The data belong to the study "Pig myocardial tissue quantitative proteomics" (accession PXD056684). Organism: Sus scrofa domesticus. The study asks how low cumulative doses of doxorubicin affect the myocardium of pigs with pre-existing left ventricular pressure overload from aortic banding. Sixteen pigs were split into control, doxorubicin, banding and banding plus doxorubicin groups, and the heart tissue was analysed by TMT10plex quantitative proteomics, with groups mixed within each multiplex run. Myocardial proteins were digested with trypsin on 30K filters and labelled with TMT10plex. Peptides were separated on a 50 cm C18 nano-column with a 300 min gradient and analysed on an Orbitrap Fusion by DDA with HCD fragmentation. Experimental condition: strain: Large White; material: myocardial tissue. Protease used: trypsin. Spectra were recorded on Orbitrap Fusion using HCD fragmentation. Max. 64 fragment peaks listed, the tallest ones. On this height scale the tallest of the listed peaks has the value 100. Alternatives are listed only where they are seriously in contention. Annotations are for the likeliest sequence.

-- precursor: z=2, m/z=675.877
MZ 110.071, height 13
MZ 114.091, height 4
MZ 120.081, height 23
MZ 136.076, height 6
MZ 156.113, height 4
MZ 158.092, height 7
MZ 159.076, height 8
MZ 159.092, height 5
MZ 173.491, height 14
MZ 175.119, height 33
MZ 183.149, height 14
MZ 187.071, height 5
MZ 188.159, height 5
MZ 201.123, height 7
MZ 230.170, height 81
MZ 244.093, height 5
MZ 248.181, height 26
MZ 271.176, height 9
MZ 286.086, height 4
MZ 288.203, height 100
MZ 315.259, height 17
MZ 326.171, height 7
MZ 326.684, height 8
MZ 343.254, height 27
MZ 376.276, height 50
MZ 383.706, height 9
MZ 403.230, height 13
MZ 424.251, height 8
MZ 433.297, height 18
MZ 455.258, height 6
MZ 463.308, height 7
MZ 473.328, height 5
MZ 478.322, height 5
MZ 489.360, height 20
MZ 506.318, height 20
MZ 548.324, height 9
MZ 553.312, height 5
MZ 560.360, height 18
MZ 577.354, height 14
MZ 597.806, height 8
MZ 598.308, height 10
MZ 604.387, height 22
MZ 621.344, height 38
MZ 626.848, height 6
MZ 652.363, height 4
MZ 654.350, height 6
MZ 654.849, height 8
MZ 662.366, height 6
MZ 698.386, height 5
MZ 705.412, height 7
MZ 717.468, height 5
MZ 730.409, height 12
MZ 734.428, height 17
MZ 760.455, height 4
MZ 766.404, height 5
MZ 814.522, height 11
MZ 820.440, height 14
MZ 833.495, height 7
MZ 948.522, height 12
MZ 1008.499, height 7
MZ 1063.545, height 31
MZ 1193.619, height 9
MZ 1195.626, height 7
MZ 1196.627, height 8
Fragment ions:
ion	m/z
y_2	288.203
whole tag	230.170
b_3	621.344
y_1	175.119
b_7	1063.545
b_1	343.254
b_2	506.318
b_4	734.428
a_1	315.259
y_3	403.230
y_6	730.409
b_6	948.522
y_2-NH3	271.176
b_5	833.495
y_1-NH3	158.092
y_8	1008.499
imm. Y	136.076
a_2	478.322
Interpretation: (tmt)-LYDLVDDLR (confidence 99%)
Modifications: a TMT 6/10/11-plex tag on the N-terminus
Elemental formula: C58[13C]4H100N13[15N]O19
Calculated monoisotopic mass: 1349.7394 Da
Matched intensity: 49%
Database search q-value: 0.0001
Measured neutral mass: 1349.739 Da
Order not shown by the fragments: none